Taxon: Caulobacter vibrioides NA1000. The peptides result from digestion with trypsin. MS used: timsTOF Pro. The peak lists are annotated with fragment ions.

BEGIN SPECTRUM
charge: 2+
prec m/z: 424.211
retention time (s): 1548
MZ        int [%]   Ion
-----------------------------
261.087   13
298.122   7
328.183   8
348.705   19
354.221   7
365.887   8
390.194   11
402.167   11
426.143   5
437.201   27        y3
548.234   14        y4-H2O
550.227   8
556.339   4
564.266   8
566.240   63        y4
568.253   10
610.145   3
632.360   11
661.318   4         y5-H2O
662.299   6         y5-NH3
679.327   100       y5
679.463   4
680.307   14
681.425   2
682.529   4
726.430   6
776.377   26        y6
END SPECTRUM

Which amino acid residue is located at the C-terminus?
R, that is, arginine.

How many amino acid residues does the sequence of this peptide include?
Length: 7 residues.

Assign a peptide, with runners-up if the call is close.
APLEMMR (secure)

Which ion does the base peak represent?
It is y5 at m/z 679.327: the last 5 residues (LEMMR), charge 1+.